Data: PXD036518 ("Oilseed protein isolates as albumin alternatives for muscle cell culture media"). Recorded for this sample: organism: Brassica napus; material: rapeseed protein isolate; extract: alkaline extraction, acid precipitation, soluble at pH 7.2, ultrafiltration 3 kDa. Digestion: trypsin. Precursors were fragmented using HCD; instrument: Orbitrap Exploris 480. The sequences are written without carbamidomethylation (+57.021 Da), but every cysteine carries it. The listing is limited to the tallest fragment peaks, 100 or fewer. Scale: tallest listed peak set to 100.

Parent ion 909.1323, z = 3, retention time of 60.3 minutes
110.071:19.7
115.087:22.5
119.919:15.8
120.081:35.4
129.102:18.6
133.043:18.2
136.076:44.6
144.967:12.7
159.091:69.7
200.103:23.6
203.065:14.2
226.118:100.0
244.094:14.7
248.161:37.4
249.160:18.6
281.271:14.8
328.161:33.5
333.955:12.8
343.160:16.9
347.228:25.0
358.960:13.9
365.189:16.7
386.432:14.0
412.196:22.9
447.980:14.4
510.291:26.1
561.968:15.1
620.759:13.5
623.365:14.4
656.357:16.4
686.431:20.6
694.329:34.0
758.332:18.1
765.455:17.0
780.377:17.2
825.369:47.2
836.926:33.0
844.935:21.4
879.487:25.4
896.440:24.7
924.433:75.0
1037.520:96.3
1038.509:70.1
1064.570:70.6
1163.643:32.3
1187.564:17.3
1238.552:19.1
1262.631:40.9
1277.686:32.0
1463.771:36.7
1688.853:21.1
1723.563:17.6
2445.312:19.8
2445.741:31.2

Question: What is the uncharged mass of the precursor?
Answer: 2724.375 Da, from (m/z − 1.00728) × 3.

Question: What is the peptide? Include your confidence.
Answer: GSIHNNAMVLPQWNVNANAALYVTK
How sure: 0.99

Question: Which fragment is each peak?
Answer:
110.071 immonium H
129.102 y1-H2O
136.076 immonium Y
159.091 immonium W
226.118 internal PQ
248.161 y2
328.161 internal NVN
347.228 y3
412.196 internal PQW
510.291 y4
623.365 y5
694.329 b7
765.455 y7
825.369 b8
844.935 y15++
879.487 y8
896.440 a9
924.433 b9
1037.520 b10
1064.570 y10
1163.643 y11
1262.631 b12
1277.686 y12
1463.771 y13
1688.853 y15

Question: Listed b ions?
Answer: b7, b8, b9, b10 and b12.

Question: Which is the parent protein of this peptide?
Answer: Cruciferin CRU4 (CRU4, P33522, Brassica napus), residues 328 to 352 (shared; other genes: 5).

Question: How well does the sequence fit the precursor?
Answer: By calculation the m/z is 909.1341, which means an error of -2.0 ppm.